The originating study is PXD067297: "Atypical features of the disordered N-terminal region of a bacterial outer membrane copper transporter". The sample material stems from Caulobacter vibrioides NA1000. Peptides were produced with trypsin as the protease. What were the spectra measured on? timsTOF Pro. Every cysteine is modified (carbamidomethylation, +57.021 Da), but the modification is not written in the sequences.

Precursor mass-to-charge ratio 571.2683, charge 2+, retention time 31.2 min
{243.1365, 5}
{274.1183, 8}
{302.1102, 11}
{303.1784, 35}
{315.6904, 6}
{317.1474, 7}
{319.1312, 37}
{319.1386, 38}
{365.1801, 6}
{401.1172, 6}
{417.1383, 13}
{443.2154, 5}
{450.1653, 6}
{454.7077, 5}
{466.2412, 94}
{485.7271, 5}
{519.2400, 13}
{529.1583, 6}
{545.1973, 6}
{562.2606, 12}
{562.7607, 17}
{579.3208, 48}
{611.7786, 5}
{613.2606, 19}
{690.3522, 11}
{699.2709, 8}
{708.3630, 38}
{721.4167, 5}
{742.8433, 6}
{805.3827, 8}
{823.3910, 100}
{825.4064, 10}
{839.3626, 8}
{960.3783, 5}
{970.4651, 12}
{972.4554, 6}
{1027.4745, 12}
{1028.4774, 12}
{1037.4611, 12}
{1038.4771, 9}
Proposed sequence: NGFDELYGAR
ID confidence: secure, 99%
Modifications: none
Formula: C50H72N14O17
Error: +1.8 ppm
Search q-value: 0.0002
From protein: ATP-dependent clp protease ATP-binding subunit ClpA (clpA, A0A0H3C9D6)
Protein's organism: Caulobacter vibrioides
Residues the ladder does not order: G8-R10
Peak identities: 823.39 -> y7, 466.24 -> y4, 579.32 -> y5, 319.14 -> b3, 708.36 -> y6, 303.18 -> y3, 562.76 -> prec-NH3^2, 417.14 -> b4-NH3, 970.47 -> y8, 1028.48 -> y9+i, 1027.47 -> y9, 562.26 -> prec-H2O^2, 302.11 -> b3-NH3, 690.35 -> y6-H2O, 805.38 -> y7-H2O, 839.36 -> b7, 545.20 -> b5-H2O, 485.73 -> y8^2